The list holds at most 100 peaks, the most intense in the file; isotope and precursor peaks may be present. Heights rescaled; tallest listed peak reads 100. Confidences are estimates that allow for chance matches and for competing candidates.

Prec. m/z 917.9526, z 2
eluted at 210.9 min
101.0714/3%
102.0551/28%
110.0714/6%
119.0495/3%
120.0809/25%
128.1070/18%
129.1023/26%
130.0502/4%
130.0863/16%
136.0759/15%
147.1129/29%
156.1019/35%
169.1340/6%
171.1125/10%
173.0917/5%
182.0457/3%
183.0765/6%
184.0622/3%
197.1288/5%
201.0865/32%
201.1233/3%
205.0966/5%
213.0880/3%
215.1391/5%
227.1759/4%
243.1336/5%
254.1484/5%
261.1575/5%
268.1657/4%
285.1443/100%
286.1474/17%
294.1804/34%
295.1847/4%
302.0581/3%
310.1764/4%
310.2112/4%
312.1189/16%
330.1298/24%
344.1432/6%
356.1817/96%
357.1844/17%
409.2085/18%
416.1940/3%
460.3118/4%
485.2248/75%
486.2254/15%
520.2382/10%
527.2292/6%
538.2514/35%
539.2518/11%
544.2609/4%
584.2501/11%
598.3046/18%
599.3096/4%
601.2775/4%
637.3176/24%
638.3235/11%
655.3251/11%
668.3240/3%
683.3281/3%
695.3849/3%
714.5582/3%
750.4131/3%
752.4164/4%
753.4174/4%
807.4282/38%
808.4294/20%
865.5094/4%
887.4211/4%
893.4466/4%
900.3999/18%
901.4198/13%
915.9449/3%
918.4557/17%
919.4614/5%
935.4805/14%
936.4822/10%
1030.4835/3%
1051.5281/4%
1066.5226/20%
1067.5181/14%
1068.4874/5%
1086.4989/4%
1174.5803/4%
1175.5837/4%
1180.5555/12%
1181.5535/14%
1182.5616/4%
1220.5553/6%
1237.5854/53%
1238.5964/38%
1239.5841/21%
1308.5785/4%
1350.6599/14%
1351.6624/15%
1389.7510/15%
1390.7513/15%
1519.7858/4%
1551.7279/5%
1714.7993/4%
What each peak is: 147.1129 y1+ +K, 294.1804 y2+ +F, 409.2085 y3+ +D, 538.2514 y4+ +E, 637.3176 y5+ +V, 807.4282 y7+ +GL, 935.4805 y8+ +Q, 1066.5226 y9+ +M, 1180.5555 y10+ +N, 1237.5854 y11+ +G, 1350.6599 y12+ +L, 156.1019 b1+ +[Acetyl]-L, 285.1443 b2+ +E, 356.1817 b3+ +A, 485.2248 b4+ +E, 598.3046 b5+ +L, 655.3251 b6+ +G, 900.3999 b8+ +NM, 129.1023 y1-H2O+, 130.0863 y1-NH3+, 520.2382 y4-H2O+, 1220.5553 y11-NH3+, 1181.5535 b11-NH3+, 128.1070 a1+, 171.1125 internal LG, 173.0917 internal EA-CO, 183.0765 internal EA-H2O, 201.0865 internal EA, 215.1391 internal EL-CO, 243.1336 internal EL, 312.1189 internal EAE-H2O, 330.1298 internal EAE, 344.1432 internal VED, 416.1940 internal LGNM, 101.0714 imm(Q), 102.0551 imm(E), 120.0809 imm(F), 286.1474 b2+ iso1, 295.1847 y2+ iso1, 357.1844 b3+ iso1, 486.2254 b4+ iso1, 539.2518 y4+ iso1, 599.3096 b5+ iso1, 638.3235 y5+ iso1, 808.4294 y7+ iso1, 936.4822 y8+ iso1, 1067.5181 y9+ iso1, 1182.5616 b11-NH3+ iso1, 1238.5964 y11+ iso1, 1351.6624 y12+ iso1
Call: [Acetyl]-LEAELGNMQGLVEDFK (secure, 99%)
Mods: acetylation on the N-terminus; Bonds covered: 14 of 15; Residues whose order the peaks leave open: G10-L11

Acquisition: Species sampled: Homo sapiens. Conditions of this sample: method: Q Exactive, LC-MS/MS. Peptides were generated by digestion with trypsin. The spectra were recorded with HCD fragmentation.